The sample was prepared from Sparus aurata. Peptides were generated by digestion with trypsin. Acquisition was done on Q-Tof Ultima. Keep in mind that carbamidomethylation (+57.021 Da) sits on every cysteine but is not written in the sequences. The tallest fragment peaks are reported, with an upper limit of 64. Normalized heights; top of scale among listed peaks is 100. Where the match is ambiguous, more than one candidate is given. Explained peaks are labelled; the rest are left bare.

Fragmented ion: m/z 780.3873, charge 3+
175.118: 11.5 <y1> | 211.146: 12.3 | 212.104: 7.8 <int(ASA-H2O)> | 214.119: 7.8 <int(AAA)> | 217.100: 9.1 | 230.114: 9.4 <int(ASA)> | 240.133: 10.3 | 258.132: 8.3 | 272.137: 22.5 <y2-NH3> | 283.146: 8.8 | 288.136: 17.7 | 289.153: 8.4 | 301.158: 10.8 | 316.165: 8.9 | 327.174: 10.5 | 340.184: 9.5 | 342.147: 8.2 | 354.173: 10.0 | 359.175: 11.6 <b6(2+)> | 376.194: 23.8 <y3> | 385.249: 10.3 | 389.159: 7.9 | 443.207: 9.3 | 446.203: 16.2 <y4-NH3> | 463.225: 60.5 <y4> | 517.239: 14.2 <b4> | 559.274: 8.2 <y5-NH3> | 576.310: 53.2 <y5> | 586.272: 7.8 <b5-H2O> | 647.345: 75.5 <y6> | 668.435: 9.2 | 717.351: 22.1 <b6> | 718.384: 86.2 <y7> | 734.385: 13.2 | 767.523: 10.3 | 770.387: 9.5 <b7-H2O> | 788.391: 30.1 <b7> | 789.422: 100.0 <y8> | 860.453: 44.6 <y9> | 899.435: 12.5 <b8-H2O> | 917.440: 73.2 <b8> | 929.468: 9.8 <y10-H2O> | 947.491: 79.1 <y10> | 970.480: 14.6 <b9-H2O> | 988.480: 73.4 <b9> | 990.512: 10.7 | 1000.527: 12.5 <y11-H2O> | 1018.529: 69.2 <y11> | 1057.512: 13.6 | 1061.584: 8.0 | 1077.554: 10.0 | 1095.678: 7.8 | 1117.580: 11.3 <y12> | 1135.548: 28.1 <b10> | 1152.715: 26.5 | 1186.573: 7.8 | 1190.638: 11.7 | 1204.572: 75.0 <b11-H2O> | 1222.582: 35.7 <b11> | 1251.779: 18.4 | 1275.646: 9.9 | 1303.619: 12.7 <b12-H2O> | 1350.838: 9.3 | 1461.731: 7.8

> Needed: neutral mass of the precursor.
By the relation M = (m/z − 1.00728) × 3, M is 2338.140 Da.

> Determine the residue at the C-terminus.
Residue: arginine (R).

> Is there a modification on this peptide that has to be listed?
Nope.

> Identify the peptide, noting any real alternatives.
KSWDSLAEAFSVASAAAALSSNR
Confidence: 99%

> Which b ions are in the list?
b4, b6, b7, b8, b9, b10 and b11.